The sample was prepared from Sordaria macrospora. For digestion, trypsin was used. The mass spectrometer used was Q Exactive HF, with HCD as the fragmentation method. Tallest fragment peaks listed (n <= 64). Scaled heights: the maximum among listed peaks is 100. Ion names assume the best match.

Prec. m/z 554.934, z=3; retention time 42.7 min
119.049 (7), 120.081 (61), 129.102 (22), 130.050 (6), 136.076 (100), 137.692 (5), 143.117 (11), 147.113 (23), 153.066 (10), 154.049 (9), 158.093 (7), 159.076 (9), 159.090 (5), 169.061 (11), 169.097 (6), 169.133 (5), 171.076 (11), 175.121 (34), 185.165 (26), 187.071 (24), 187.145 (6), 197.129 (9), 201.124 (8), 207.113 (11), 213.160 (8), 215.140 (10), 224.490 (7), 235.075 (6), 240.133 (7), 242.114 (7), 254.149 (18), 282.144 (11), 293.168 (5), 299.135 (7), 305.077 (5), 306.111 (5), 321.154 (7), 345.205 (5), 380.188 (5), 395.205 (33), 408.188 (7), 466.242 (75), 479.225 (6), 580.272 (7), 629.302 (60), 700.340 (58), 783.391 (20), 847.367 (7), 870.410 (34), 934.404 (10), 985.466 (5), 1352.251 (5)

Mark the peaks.
136.076 → imm Y
466.242 → y4
629.302 → y5
700.340 → y6
870.410 → y8-64
175.121 → y1
395.205 → y3
187.071 → b2
282.144 → b3-18
169.061 → b2-18
934.404 → y8
215.140 → internal TL
159.076 → a2
197.129 → internal TL-18
201.124 → internal LS
321.154 → y2-17
158.093 → y1-17
847.367 → y7
187.145 → internal TL-28
235.075 → internal SM[Oxidation]
306.111 → internal SM[Oxidation]A

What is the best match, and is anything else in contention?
{"EGLGSATLSM[Oxidation]AYAGYR": "99%"}

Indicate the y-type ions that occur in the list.
y1, y3, y4, y5, y6, y7 and y8.

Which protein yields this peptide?
Malate dehydrogenase (SMACR_07106, A0A8S8ZPP0), residues 221 to 236.